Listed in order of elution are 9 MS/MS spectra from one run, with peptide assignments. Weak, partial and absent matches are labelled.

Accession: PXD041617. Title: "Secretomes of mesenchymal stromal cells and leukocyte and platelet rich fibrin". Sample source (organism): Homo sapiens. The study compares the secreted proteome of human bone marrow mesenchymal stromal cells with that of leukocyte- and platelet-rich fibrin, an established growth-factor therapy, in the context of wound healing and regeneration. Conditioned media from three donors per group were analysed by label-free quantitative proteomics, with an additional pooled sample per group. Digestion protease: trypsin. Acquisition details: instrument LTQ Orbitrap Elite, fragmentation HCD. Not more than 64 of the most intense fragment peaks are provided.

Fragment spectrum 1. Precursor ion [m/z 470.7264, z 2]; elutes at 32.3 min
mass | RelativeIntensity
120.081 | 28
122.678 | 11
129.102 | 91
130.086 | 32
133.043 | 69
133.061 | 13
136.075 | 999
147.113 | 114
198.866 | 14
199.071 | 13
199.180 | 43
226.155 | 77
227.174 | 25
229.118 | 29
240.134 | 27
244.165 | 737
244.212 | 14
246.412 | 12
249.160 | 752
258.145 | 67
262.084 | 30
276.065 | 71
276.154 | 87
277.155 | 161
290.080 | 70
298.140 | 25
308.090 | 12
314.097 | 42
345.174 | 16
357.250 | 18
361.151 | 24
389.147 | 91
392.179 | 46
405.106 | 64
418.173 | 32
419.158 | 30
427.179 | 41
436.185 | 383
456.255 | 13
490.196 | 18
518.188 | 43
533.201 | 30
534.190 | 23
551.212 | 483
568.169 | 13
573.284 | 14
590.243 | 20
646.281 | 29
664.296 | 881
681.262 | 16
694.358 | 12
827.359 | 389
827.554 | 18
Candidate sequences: {"LYIDC[Carbamidomethyl]EK": 0.99}
Theoretical neutral mass: 939.4372 Da; Bond coverage: 6 of 6; Organism: Homo sapiens; Precursor neutral mass: 939.438 Da
Matched peaks: 129.10 = y1-H2O, 130.09 = y1-NH3, 133.04 = immonium C(cam), 136.08 = immonium Y, 147.11 = y1, 229.12 = internal ID, 249.16 = a2, 258.15 = y2-H2O, 262.08 = internal C[Carbamidomethyl]E-CO, 276.07 = internal DC[Carbamidomethyl], 276.15 = y2, 277.16 = b2, 290.08 = internal C[Carbamidomethyl]E, 389.15 = internal IDC[Carbamidomethyl], 392.18 = internal YID, 405.11 = internal DC[Carbamidomethyl]E, 418.17 = y3-H2O, 419.16 = y3-NH3, 436.19 = y3, 518.19 = internal IDC[Carbamidomethyl]E, 533.20 = y4-H2O, 534.19 = y4-NH3, 551.21 = y4, 646.28 = y5-H2O, 664.30 = y5, 827.36 = y6

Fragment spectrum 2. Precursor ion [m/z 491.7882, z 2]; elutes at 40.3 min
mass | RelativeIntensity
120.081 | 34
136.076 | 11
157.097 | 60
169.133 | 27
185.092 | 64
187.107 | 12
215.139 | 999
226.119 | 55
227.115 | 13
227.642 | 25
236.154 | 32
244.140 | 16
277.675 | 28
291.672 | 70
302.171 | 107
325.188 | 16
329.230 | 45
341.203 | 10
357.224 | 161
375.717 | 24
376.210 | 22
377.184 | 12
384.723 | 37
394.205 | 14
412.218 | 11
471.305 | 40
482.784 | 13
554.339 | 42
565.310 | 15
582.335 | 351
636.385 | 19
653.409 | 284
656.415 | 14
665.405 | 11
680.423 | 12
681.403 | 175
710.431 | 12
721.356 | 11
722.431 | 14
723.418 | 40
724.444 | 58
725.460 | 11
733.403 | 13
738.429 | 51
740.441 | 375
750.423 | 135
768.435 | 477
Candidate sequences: {"RSIPQVSPV": 0.99}
Theoretical neutral mass: 981.5607 Da; Bond coverage: 6 of 8; Organism: Homo sapiens; Precursor neutral mass: 981.562 Da
Matched peaks: 157.10 = internal SP-CO, 185.09 = internal SP, 187.11 = internal VS, 215.14 = y2, 226.12 = internal PQ, 227.12 = b2-NH3, 227.64 = b4++, 244.14 = b2, 291.67 = b5++, 302.17 = y3, 325.19 = internal PQV, 329.23 = a3, 341.20 = b6++, 357.22 = b3, 375.72 = b7-H2O++, 376.21 = b7-NH3++, 384.72 = b7++, 412.22 = internal PQVS, 482.78 = precursor-H2O++, 554.34 = a5, 565.31 = b5-NH3, 582.34 = b5, 653.41 = a6, 681.40 = b6, 740.44 = a7, 750.42 = b7-H2O, 768.44 = b7

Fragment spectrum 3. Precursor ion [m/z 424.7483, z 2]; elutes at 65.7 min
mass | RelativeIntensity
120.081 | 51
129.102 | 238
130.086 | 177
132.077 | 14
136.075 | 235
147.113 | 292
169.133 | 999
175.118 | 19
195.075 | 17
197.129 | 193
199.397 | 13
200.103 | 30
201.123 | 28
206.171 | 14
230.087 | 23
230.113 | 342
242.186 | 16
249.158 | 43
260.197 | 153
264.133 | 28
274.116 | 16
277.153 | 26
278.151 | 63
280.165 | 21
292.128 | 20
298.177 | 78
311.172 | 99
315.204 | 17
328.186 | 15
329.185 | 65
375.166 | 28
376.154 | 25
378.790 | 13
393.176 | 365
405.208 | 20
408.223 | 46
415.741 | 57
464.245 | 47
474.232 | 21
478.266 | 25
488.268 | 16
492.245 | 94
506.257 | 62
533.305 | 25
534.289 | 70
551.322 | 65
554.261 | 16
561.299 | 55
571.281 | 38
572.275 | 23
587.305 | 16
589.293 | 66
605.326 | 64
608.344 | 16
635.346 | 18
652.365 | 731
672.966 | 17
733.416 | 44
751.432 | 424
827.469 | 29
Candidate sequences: {"PVTQYLK": 0.99}
Theoretical neutral mass: 847.4804 Da; Bond coverage: 5 of 6; Organism: Homo sapiens; Precursor neutral mass: 847.482 Da
Matched peaks: 129.10 = y1-H2O, 130.09 = y1-NH3, 136.08 = immonium Y, 147.11 = y1, 169.13 = a2, 197.13 = b2, 201.12 = internal VT, 230.11 = internal TQ, 242.19 = y2-H2O, 249.16 = internal YL-CO, 260.20 = y2, 264.13 = internal QY-CO, 277.15 = internal YL, 280.17 = b3-H2O, 292.13 = internal QY, 298.18 = b3, 311.17 = internal VTQ-H2O, 329.19 = internal VTQ, 375.17 = internal TQY-H2O, 393.18 = internal TQY, 408.22 = b4-H2O, 415.74 = precursor-H2O++, 492.25 = internal VTQY, 506.26 = internal TQYL, 533.31 = y4-H2O, 534.29 = y4-NH3, 551.32 = y4, 561.30 = a5, 571.28 = b5-H2O, 572.28 = b5-NH3, 589.29 = b5, 635.35 = y5-NH3, 652.37 = y5, 733.42 = y6-H2O, 751.43 = y6

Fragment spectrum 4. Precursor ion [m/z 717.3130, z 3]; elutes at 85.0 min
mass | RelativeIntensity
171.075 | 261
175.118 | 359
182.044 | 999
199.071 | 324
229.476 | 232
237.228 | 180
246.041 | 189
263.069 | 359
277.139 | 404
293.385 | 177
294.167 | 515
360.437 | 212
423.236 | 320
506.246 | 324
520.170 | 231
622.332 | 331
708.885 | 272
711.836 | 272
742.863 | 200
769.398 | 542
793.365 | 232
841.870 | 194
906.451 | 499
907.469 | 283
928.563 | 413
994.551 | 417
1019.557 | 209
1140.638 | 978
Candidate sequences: {"DM[Oxidation]STNYNSDSLHFSNVFR": 0.90}
Theoretical neutral mass: 2148.9171 Da; Bond coverage: 8 of 17; Organism: Homo sapiens; Precursor neutral mass: 2148.917 Da
Matched peaks: 175.12 = y1, 199.07 = b2-CH4SO, 263.07 = b2, 622.33 = y5, 711.84 = y12++, 769.40 = y6, 793.37 = y13++, 841.87 = y14-NH3++, 906.45 = y7, 1019.56 = y8

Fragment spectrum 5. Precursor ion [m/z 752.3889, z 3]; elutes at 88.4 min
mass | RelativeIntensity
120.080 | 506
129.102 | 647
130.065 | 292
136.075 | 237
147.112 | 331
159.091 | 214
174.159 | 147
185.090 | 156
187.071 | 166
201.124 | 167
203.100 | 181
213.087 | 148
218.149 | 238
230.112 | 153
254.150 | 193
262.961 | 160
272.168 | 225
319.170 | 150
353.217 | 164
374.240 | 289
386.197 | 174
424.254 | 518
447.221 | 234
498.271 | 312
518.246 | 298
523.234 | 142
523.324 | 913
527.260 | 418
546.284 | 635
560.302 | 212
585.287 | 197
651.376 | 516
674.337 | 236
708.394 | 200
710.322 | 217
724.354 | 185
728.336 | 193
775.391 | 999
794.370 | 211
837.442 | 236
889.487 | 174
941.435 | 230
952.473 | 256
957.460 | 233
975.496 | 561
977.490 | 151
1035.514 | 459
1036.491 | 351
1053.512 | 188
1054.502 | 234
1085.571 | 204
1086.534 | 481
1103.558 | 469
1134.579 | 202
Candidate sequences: {"[Carbamidomethyl]-VPVAVQGEDTVQSLTQGDGVAK": 0.70}
Precursor neutral mass: 2254.145 Da
Matched peaks: 129.10 = a1, 147.11 = y1, 187.07 = internal GE, 201.12 = y2-NH3, 218.15 = y2, 230.11 = internal TQ, 254.15 = b2, 353.22 = b3, 374.24 = y4, 424.25 = b4, 523.32 = b5, 546.28 = y6, 651.38 = b6, 674.34 = y7, 708.39 = b7, 775.39 = y8, 794.37 = y16-NH3++, 837.44 = b8, 952.47 = b9, 975.50 = y10, 1035.51 = b10-H2O, 1036.49 = b10-NH3, 1053.51 = b10, 1085.57 = y11-H2O, 1086.53 = y11-NH3, 1103.56 = y11, 1134.58 = b11-H2O

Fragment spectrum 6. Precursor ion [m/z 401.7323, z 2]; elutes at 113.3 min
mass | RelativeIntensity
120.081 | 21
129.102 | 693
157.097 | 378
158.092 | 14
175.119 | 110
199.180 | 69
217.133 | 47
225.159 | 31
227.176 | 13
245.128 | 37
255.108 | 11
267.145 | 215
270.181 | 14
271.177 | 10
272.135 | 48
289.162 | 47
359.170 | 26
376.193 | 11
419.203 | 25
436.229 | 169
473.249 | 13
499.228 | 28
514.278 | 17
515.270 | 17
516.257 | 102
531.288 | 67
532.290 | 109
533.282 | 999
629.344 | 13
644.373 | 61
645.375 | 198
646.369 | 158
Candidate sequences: {"GVLT[Dehydrated]QFR": 0.80}
Precursor neutral mass: 801.450 Da
Matched peaks: 120.08 = immonium F, 129.10 = a2, 157.10 = b2, 158.09 = y1-NH3, 175.12 = y1, 267.15 = y4++, 270.18 = b3, 359.17 = internal T[Dehydrated]QF, 515.27 = y4-H2O, 516.26 = y4-NH3, 533.28 = y4, 629.34 = y5-NH3, 646.37 = y5

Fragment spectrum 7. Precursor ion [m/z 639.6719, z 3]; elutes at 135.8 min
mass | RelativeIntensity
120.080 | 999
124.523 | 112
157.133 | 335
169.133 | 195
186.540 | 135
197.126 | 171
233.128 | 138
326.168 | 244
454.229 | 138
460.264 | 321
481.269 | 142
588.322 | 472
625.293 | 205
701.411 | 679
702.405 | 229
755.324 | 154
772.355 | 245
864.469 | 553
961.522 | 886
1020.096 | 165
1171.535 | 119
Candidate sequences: {"ALPVEQGNFPYLQWVR": 0.90}
Theoretical neutral mass: 1915.9945 Da; Bond coverage: 5 of 15; Organism: Homo sapiens; Precursor neutral mass: 1915.994 Da
Matched peaks: 120.08 = immonium F, 157.13 = a2, 169.13 = internal PV-CO, 197.13 = internal PV, 326.17 = internal PVE, 454.23 = internal PVEQ, 460.26 = y3, 481.27 = y7++, 588.32 = y4, 625.29 = internal PVEQGN, 701.41 = y5, 864.47 = y6, 961.52 = y7

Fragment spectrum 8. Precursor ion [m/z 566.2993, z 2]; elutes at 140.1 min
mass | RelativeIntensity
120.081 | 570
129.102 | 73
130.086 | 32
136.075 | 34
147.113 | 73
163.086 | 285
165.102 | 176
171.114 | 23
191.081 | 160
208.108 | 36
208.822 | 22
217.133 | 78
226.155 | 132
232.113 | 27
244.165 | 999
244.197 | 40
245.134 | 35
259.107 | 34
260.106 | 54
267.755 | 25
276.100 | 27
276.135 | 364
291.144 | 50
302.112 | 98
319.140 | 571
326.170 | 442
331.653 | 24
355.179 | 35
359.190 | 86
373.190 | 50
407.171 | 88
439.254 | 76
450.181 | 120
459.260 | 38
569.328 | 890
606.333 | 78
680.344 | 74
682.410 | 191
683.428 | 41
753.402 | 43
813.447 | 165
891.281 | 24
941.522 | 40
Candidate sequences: {"[Carbamyl]-FQMIPLDPK": 0.85}
Theoretical neutral mass: 1130.5794 Da; Bond coverage: 7 of 8; Organism: Homo sapiens; Precursor neutral mass: 1130.584 Da
Matched peaks: 120.08 = immonium F, 129.10 = y1-H2O, 130.09 = y1-NH3, 147.11 = y1, 163.09 = a1, 191.08 = b1, 226.16 = y2-H2O, 232.11 = internal QM-CO, 244.17 = y2, 260.11 = internal QM, 291.14 = a2, 302.11 = b2-NH3, 319.14 = b2, 326.17 = internal PLD, 359.19 = y3, 373.19 = internal QMI, 439.25 = internal IPLD, 450.18 = b3, 569.33 = y5, 682.41 = y6, 813.45 = y7, 941.52 = y8

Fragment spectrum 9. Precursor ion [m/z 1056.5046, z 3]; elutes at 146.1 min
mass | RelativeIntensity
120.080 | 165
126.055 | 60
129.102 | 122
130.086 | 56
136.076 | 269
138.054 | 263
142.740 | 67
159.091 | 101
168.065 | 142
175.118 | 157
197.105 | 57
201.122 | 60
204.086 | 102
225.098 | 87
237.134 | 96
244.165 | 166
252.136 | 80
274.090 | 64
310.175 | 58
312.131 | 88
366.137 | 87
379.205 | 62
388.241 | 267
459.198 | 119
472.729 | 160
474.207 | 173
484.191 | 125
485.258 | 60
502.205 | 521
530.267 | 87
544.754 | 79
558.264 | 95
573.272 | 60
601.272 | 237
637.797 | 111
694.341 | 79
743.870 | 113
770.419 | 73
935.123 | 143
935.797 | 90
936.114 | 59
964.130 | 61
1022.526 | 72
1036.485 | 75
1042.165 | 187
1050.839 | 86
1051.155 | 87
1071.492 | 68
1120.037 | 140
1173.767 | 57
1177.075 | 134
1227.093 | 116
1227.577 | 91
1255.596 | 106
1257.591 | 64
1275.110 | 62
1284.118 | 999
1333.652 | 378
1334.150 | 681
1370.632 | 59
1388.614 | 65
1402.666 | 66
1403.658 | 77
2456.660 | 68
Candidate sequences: {"[Carbamyl]-FSSHVGGTLGQFYQEVLWGSPAASDDGRR": 0.40}
Precursor neutral mass: 3166.492 Da
Matched peaks: 120.08 = immonium F, 136.08 = immonium Y, 159.09 = immonium W, 175.12 = y1, 197.11 = internal SH-CO, 225.10 = internal SH, 237.13 = internal HV, 252.14 = y4++, 312.13 = internal SSH, 388.24 = y3, 472.73 = y9++, 474.21 = a4, 484.19 = b4-H2O, 485.26 = y4-H2O, 502.21 = b4, 544.75 = y11++, 601.27 = b5, 637.80 = y12++, 694.34 = y13++, 743.87 = y14++, 935.12 = y26+++, 964.13 = y27+++, 1050.84 = precursor-NH3+++, 1071.49 = y11-NH3, 1120.04 = y20++, 1227.09 = y22++, 1255.60 = y23++, 1275.11 = y24-H2O++, 1284.12 = y24++, 1333.65 = y25++, 1334.15 = y25++ isotope, 1370.63 = y13-NH3